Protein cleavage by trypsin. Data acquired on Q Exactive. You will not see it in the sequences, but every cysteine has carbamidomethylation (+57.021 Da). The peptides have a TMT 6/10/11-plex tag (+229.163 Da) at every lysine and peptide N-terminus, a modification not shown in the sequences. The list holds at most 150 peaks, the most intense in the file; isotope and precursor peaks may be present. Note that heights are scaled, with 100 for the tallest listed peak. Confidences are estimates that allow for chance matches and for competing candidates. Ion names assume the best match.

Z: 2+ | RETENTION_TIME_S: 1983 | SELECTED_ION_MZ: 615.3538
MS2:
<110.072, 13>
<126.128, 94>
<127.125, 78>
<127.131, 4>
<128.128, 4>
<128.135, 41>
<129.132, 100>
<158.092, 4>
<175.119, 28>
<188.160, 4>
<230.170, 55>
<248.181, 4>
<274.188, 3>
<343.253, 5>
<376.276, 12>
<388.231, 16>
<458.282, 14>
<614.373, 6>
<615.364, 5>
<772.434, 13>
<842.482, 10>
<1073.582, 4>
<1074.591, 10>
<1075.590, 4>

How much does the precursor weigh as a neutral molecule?
The neutral mass is 1228.693 Da, from (m/z − 1.00728) × 2.

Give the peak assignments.
175.119: y_1 | 274.188: y_2 | 388.231: y_3 | 772.434: y_7 | 343.253: b_1 | 458.282: b_2 | 842.482: b_6 | 158.092: y_1-17 | 230.170: whole tag | 126.128: tag reporter | 127.125: tag reporter | 127.131: tag reporter | 128.128: tag reporter | 128.135: tag reporter | 129.132: tag reporter

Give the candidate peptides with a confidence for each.
LDVGLDNVR (confidence 0.99)

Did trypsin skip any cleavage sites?
Missed cleavages: none.

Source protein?
Uncharacterized protein col6a3 isoform X1 (col6a3, A0AC58GGD6), residues 11839 to 11847.